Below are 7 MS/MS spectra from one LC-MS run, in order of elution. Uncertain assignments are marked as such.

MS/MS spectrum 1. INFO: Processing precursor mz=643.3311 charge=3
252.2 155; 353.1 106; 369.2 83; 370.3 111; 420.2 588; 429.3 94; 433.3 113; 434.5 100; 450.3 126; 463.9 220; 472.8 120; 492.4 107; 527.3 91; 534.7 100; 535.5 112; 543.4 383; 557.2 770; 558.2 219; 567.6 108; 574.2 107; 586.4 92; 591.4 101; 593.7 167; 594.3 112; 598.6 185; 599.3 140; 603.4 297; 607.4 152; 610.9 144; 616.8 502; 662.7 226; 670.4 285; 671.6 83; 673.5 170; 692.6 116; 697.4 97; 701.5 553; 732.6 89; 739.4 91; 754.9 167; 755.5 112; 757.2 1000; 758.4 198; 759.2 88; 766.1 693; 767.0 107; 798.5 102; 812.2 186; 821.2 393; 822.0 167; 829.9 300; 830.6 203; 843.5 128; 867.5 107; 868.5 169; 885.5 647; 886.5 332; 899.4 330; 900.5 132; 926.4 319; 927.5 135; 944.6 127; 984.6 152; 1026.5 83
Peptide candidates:
1. [Formyl]-KLQESTQTVQSLHGSTR - medium
2. K[Formyl]LQESTQTVQSLHGSTR - very low
Too few site-determining ions to place the modification firmly.
Labelled peaks (first sequence): 420.2 (y4), 557.2 (y5), 670.4 (y6), 757.2 (y7), 885.5 (y8), 984.6 (y9), 543.4 (y10²⁺), 607.4 (y11²⁺), 701.5 (y13²⁺), 766.1 (y14²⁺), 829.9 (y15²⁺), 527.3 (b4), 843.5 (b7), 944.6 (b8), 472.8 (b8²⁺), 754.9 (b13²⁺), 739.4 (y7-H2O), 252.2 (b2-H2O), 697.4 (b6-H2O), 370.3 (a3), 586.4 (b10²⁺ or a5), 558.2 (y5 iso1)

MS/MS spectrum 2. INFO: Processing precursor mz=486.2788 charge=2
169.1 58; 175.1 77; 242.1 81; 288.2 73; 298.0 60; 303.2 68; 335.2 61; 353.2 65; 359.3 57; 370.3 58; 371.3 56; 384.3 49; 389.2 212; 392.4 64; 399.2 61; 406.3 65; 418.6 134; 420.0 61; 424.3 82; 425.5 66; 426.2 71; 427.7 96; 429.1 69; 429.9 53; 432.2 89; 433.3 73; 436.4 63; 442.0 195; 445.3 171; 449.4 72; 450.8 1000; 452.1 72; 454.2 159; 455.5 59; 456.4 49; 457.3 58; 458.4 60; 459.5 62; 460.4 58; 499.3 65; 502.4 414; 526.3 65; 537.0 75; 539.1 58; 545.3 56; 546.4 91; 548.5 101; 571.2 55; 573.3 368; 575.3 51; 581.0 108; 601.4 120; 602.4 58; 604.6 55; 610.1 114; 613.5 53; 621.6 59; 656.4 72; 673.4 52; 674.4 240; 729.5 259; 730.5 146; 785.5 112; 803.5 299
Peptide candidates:
1. APT[Formyl]TALTLR - fairly high
Precursor error: -1.7 ppm
Explained intensity: 42%
Labelled peaks: 175.1 (y1), 288.2 (y2), 389.2 (y3), 502.4 (y4), 573.3 (y5), 674.4 (y6), 803.5 (y7), 450.8 (y8²⁺), 169.1 (b2), 399.2 (b4), 785.5 (y7-H2O), 452.1 (b5-H2O)

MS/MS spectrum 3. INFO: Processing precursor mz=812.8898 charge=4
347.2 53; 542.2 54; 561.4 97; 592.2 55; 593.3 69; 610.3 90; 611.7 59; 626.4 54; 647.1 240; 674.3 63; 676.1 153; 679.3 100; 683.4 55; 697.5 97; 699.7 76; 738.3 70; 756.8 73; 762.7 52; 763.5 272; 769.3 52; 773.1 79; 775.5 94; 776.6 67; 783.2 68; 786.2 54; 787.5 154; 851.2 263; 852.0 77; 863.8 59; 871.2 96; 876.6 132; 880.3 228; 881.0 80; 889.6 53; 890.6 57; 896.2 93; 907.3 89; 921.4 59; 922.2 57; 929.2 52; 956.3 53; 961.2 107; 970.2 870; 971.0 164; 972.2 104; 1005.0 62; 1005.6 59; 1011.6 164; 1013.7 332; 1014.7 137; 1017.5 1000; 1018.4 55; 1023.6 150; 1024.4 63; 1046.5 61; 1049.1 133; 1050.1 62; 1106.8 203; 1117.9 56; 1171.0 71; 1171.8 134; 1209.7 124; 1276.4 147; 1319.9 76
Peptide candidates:
1. TPPSNLSPIEDASPTEELRQAAEMEELHR via the M+1 peak - very low
2. TPPSNLSPIEDASPTEELRQ[Deamidated]AAEMEELHR - very low
Labelled peaks (first sequence): 683.4 (y5), 871.2 (y14²⁺), 921.4 (y15²⁺), 970.2 (y16²⁺), 647.1 (y16³⁺), 1013.7 (y17²⁺), 676.1 (y17³⁺), 1049.1 (y18²⁺), 1106.8 (y19²⁺), 1171.0 (y20²⁺), 1276.4 (y22²⁺), 851.2 (y22³⁺), 1319.9 (y23²⁺), 880.3 (y23³⁺), 1017.5 (y27³⁺), 610.3 (b6), 697.5 (b7), 907.3 (b9), 961.2 (y16-H2O²⁺), 593.3 (b6-NH3), 679.3 (b7-H2O), 889.6 (b9-H2O)

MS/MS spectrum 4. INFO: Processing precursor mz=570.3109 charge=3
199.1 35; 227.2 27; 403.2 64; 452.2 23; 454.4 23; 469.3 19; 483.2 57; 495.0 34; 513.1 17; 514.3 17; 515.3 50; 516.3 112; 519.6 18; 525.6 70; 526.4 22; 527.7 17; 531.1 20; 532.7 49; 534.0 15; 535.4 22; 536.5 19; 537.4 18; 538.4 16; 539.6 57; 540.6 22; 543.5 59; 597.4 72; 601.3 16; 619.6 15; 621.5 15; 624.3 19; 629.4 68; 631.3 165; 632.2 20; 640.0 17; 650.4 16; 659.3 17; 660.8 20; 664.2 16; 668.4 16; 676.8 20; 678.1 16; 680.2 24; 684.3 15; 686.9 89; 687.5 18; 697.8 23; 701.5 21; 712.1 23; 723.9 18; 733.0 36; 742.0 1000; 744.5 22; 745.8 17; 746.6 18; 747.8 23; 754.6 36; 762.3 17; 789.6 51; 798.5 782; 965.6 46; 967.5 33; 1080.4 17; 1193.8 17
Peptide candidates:
1. ILQD[Dehydrated]IDRELDLVER - medium
Labelled peaks: 403.2 (y3), 516.3 (y4), 631.3 (y5), 744.5 (y6), 515.3 (y8²⁺), 629.4 (y10²⁺), 742.0 (y12²⁺), 798.5 (y13²⁺), 227.2 (b2), 452.2 (b4), 965.6 (b8), 483.2 (b8²⁺), 597.4 (b10²⁺), 733.0 (y12-H2O²⁺), 789.6 (y13-H2O²⁺), 199.1 (a2), 632.2 (y5 iso1)

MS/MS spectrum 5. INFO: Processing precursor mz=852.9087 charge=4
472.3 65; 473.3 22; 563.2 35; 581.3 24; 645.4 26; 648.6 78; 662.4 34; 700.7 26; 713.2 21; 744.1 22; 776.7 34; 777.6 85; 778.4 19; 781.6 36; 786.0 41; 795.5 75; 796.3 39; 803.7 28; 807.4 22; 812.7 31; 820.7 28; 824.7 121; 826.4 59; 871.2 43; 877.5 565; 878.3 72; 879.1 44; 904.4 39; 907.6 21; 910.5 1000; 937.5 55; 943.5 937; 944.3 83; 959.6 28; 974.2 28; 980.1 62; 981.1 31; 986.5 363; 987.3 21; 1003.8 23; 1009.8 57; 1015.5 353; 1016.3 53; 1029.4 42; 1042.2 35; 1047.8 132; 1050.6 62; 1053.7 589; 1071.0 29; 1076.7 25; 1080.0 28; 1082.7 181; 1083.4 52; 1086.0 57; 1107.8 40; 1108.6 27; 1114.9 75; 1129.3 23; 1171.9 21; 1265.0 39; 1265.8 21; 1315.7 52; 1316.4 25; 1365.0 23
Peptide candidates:
1. YSNSEVVTGSGLDSQ[Deamidated]KSDEEYRELFDLALR - medium
2. YSNSEVVTGSGLDSQKSDEEYRELFDLALR via the M+1 peak - very low
3. YSNSEVVTGSGLDSQKSDEEYR[Deamidated]ELFDLALR - very low
Labelled peaks (first sequence): 472.3 (y4), 777.6 (y12²⁺), 1050.6 (y17²⁺), 824.7 (y21³⁺), 1315.7 (y23²⁺), 877.5 (y23³⁺), 910.5 (y24³⁺), 943.5 (y25³⁺), 986.5 (y26³⁺), 1015.5 (y27³⁺), 1053.7 (y28³⁺), 1082.7 (y29³⁺), 581.3 (b5), 937.5 (b9), 563.2 (b5-H2O), 473.3 (y4 iso1)

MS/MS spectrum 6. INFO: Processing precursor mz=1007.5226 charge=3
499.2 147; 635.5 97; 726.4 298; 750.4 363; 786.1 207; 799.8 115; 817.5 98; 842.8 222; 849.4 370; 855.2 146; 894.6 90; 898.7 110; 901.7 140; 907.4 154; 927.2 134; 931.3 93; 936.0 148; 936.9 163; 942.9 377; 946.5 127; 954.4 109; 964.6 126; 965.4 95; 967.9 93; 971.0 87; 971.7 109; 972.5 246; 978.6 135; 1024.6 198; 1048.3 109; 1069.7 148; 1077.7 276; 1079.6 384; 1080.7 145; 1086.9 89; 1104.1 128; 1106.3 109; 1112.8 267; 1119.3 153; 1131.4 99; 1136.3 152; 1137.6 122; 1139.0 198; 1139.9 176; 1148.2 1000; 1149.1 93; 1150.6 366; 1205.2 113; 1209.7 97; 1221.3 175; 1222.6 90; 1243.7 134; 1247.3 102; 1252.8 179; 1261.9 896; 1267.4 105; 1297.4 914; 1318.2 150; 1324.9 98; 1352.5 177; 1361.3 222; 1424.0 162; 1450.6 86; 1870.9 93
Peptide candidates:
1. LAS[Formyl]QANIAQVLAELKEYATEVDVDFVR - low
2. [Formyl]-LASQANIAQVLAELKEYATEVDVDFVR - very low
Too few site-determining ions to place the modification firmly.
Labelled peaks (first sequence): 635.5 (y5), 750.4 (y6), 849.4 (y7), 978.6 (y8), 1079.6 (y9), 1150.6 (y10), 786.1 (y13²⁺), 842.8 (y14²⁺), 942.9 (y16²⁺), 1112.8 (y19²⁺), 1148.2 (y20²⁺), 1261.9 (y22²⁺), 1297.4 (y23²⁺), 1361.3 (y24²⁺), 499.2 (b5), 726.4 (b7), 1024.6 (b10), 1137.6 (b11), 1870.9 (b17), 936.0 (b17²⁺), 971.7 (b18²⁺), 1086.9 (b20²⁺), 1136.3 (b21²⁺), 1424.0 (b26²⁺), 1252.8 (y22-H2O²⁺), 927.2 (b17-H2O²⁺), 1077.7 (b20-H2O²⁺), 1080.7 (y9 iso1)

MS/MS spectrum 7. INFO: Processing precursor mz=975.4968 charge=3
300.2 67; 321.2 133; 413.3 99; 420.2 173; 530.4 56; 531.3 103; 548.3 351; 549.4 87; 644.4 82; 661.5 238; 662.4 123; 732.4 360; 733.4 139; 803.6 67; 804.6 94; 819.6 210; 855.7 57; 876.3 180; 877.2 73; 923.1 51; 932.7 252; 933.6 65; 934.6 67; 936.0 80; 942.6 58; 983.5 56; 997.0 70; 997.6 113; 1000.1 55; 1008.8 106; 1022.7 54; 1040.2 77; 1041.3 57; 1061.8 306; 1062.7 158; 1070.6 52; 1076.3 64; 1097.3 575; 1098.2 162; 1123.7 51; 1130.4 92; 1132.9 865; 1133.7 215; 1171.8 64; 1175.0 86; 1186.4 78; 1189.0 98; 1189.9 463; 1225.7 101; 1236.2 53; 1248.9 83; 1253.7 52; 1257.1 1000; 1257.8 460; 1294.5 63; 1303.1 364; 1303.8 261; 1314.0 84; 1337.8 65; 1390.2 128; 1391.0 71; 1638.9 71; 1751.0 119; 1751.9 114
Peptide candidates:
1. DLALPVGNELEEDLEILEEAALQVC[Propionamide]K - medium
Labelled peaks: 321.2 (y2), 420.2 (y3), 548.3 (y4), 661.5 (y5), 732.4 (y6), 803.6 (y7), 1008.8 (y17²⁺), 1130.4 (y19²⁺), 1257.1 (y22²⁺), 300.2 (b3), 413.3 (b4), 1022.7 (b10), 819.6 (b15²⁺), 1751.0 (b16), 876.3 (b16²⁺), 997.0 (b18²⁺), 1097.3 (b20²⁺), 1132.9 (b21²⁺), 1189.0 (b22²⁺), 1303.1 (b24²⁺), 530.4 (y4-H2O), 531.3 (y4-NH3 or y9²⁺), 644.4 (y5-NH3 or y11²⁺), 932.7 (b17²⁺ or y8), 1061.8 (b19²⁺ or y9), 549.4 (y4 iso1), 662.4 (y5 iso1), 733.4 (y6 iso1), 1751.9 (b16 iso1)

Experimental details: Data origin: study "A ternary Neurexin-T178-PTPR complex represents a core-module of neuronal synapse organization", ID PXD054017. The study's record names Mus musculus and Rattus norvegicus. Conditions of this sample: material: brain membrane fraction; genotype: NRX3 knockout; treatment: affinity purification with anti-NRX3; method: Orbitrap Elite, CID top10. Cleaved with trypsin. The peptide ions were fragmented by CID. Fragment masses are of low resolution, good to about 0.5 m/z.